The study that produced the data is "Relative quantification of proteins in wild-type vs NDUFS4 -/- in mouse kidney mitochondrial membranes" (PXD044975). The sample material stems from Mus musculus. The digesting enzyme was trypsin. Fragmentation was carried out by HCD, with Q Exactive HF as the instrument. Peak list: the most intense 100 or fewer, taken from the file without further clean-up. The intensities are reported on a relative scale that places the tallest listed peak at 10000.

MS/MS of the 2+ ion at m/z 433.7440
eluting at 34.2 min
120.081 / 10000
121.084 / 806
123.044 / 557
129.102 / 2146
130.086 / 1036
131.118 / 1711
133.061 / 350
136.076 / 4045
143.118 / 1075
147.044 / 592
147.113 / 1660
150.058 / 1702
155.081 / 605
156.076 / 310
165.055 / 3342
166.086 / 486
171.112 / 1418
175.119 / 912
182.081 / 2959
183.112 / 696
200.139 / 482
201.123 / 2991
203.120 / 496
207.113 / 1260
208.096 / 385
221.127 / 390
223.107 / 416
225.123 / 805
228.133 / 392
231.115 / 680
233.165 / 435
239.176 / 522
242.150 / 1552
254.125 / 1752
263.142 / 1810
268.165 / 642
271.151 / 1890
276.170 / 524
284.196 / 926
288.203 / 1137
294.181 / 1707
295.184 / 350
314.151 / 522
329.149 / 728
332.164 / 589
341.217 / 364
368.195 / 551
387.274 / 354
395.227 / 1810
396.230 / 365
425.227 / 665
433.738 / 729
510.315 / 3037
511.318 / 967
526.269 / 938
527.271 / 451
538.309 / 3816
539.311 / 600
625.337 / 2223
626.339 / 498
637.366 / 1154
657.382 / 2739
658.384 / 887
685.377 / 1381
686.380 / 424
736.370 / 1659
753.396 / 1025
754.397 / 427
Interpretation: IQVMTFK, probability 0.99
Precursor error: +0.3 ppm | Intensity explained: 38% | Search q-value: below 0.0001 | Protein match: Catalase (Cat, P24270) | Residues: 281-287 | Species: Mus musculus | Measured neutral mass: 865.473 Da
Fragment ions:
imm F	120.081
imm F isotope	121.084
y1-H2O	129.102
y1-NH3	130.086
y1	147.113
b2-NH3	225.123
b2	242.150
y2-H2O	276.170
y2	294.181
y2 isotope	295.184
int VMT-H2O	314.151
int VMT	332.164
b3	341.217
y6-H2O++	368.195
y3	395.227
y3 isotope	396.230
parent-NH3++	425.227
y4	526.269
y4 isotope	527.271
y5	625.337
y5 isotope	626.339
y6-NH3	736.370
y6	753.396
y6 isotope	754.397